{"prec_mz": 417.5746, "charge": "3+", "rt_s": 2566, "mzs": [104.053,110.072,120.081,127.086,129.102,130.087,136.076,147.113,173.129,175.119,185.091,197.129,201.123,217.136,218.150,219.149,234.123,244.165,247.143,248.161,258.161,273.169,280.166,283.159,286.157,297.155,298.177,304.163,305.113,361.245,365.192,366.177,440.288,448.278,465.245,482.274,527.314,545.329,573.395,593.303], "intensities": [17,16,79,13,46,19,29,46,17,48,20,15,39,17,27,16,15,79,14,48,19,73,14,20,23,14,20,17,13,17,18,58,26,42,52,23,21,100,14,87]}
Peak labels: y1 (147.11), y2 (248.16), y3 (361.25), y4 (448.28), y5 (545.33), y5^2 (273.17), b3 (366.18), b4 (465.25), b5 (593.30), b5^2 (297.16), y1-H2O (129.10), y1-NH3 (130.09), y5-H2O (527.31), a2 (201.12), internal-PS (185.09), internal-LPS-H2O (280.17), internal-LPS (298.18), internal-HVQ (365.19), imm(H) (110.07)
ID: DIHVQLPSITK
Assignment confidence: 0.99
PTMs: none; Theoretical neutral mass: 1249.7030 Da; Error: -0.9 ppm; Share of listed intensity explained: 58%; Protein: KASH domain-containing protein (PSYICH_LOCUS12718, A0A9P0D983); Location: 13975-13985; Order not fixed by the main ion series: D1-H3

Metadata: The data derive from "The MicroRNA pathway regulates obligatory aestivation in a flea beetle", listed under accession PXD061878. Organism(s): Psylliodes chrysocephalus. Recorded for this sample: material: whole body, adult females (pool of 4). Proteins were subjected to digestion with trypsin. Instrument: Q Exactive, HCD.